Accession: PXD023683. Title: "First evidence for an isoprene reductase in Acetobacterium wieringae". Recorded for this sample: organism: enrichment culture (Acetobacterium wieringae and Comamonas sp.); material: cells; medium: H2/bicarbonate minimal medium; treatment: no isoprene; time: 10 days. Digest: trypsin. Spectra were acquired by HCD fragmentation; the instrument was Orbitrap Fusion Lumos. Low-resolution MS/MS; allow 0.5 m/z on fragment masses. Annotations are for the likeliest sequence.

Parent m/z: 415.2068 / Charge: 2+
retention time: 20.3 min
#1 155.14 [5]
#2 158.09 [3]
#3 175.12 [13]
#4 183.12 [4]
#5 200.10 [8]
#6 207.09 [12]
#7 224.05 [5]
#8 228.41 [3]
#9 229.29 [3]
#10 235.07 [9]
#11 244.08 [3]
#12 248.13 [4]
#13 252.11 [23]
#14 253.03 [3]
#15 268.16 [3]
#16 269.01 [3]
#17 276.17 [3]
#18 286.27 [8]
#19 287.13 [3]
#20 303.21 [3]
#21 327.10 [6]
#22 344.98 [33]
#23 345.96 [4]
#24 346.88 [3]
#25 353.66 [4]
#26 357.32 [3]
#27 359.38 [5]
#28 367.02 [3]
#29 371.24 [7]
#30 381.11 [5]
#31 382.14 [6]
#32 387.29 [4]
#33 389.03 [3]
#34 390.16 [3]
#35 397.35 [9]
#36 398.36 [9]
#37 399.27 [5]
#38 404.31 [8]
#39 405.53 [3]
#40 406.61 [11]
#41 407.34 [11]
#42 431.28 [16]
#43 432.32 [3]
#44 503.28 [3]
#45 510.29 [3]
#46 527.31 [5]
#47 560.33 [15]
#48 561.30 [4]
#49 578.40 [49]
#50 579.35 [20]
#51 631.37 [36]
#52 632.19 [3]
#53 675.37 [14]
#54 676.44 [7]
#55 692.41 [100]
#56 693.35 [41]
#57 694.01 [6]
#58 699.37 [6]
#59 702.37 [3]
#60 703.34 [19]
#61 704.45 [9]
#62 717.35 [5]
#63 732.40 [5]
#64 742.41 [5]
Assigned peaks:
- 175.12: y1 +R
- 303.21: y2 +Q
- 431.28: y4 +GA
- 578.40: y5 +F
- 692.41: y6 +N
- 252.11: b2 +HN
- 527.31: b5 +FGA
- 158.09: y1-NH3
- 560.33: y5-H2O
- 675.37: y6-NH3
- 235.07: b2-NH3
- 381.11: b3-H2O
- 382.14: b3-NH3
- 510.29: b5-NH3
- 224.05: a2
- 371.24: a3
- 432.32: y4 iso1
- 579.35: y5 iso1
- 676.44: y6-NH3 iso1
- 693.35: y6 iso1
Peptide matches:
* HNFGAQR, 99%
Neutral mass: 828.399 Da